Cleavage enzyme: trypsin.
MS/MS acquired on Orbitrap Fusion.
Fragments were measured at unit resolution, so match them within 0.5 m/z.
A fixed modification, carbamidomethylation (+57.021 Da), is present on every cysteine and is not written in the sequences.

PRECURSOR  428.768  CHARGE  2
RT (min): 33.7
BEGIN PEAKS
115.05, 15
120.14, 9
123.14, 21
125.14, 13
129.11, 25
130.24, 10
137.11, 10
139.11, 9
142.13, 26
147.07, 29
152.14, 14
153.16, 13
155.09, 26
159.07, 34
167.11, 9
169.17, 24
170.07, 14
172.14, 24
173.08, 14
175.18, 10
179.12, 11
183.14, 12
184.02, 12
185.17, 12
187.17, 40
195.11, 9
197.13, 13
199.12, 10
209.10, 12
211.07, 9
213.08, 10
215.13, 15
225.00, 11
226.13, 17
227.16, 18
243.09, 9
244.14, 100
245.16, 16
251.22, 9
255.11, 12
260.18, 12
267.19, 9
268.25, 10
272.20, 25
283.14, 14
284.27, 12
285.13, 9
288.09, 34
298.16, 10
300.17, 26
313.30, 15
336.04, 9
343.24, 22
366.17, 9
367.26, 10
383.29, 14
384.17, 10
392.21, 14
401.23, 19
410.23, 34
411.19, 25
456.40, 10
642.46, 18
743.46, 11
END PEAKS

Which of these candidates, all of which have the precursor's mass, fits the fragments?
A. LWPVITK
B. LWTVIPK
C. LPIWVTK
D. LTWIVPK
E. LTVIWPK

Selected: D, LTWIVPK. Looking at matched b and y ions, we get 3 for A, 6 for B, 4 for C, 8 for D and 6 for E.

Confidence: 0.99
Identified fragments: 129.11 is y1-H2O, 147.07 is y1, 159.07 is W immonium, 187.17 is a2, 197.13 is b2-H2O, 215.13 is b2, 226.13 is y2-H2O, 227.16 is y2-NH3, 244.14 is y2, 343.24 is y3, 383.29 is b3-H2O, 401.23 is b3, 456.40 is y4, 642.46 is y5, 743.46 is y6